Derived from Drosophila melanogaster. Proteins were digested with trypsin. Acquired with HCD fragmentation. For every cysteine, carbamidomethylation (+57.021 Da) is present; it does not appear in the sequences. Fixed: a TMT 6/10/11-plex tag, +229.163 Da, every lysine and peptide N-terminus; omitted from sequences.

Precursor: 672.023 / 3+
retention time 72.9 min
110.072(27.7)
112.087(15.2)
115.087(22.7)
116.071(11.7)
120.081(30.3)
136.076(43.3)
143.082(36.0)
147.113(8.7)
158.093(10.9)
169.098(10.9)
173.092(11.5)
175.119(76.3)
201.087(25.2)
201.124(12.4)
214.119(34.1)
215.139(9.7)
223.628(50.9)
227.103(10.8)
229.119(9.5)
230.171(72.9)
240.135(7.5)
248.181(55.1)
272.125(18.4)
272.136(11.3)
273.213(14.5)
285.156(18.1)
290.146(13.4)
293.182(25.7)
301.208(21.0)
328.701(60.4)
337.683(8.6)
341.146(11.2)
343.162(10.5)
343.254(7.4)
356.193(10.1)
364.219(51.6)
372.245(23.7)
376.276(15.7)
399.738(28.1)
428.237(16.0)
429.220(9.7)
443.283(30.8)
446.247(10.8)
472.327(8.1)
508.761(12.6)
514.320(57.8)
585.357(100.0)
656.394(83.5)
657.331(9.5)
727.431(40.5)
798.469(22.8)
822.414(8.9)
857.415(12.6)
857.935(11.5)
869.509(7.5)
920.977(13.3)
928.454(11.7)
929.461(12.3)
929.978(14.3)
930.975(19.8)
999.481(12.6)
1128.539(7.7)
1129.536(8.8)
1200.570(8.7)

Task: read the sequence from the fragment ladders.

The precursor at m/z 672.023 with charge 3+ has a neutral mass of 2013.047 Da.

y series | from C-terminus | start H2O + H+ (19.018):
y1 175.119: +156.101 = R
y2 290.146: +115.027 = D
y3 446.247: +156.101 = R
Difference between MH+ and the last y ion: 1567.81 = unidentified residues

The b ladder begins at 1.007 (a proton) and is read from the N-terminus:
b1 301.208: +300.201 = A with the terminal +229.16
b2 372.245: +71.037 = A
b3 443.283: +71.038 = A
b4 514.320: +71.037 = A
b5 585.357: +71.037 = A
b6 656.394: +71.037 = A
b7 727.431: +71.037 = A
b8 798.469: +71.038 = A
b9 869.509: +71.040 = A

From b 869.509, y 446.247 and the neutral mass: 699.31 = unidentified residues

Together the steps give AAAAAAAAA{699.31}RDR, with each open stretch written as its mass.

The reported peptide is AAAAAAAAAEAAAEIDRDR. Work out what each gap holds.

699.31: EAAAEID, 699.308 by calculation
Peptide mass: 2013.044 Da (calculated).

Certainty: 0.99
Interpreted peaks: b5 at 585.357, b6 at 656.394, y1 at 175.119, whole tag at 230.171, b4 at 514.320, y3++ at 223.628, b7 at 727.431, int AA at 143.082, int AAA at 214.119, b3 at 443.283, int AE at 201.087, b2 at 372.245, b8 at 798.469, int AA-CO at 115.087, b1 at 301.208, int AAE at 272.125, int AAAA at 285.156, y3-H2O at 428.237, immonium R-NH3 at 112.087, a1 at 273.213, y2 at 290.146, y9++ at 508.761, y9-NH3 at 999.481, int ID-CO at 201.124, y8-NH3 13C at 929.461, y8-NH3 at 928.454, int AE-CO at 173.092, y2-H2O at 272.136, y1-NH3 at 158.093, y3 at 446.247, int AAAE at 343.162, y3-NH3 at 429.220, y5-NH3 at 657.331, int ID at 229.119, y10-NH3 13C at 1129.536, y5++ at 337.683, y10-NH3 at 1128.539, b9 at 869.509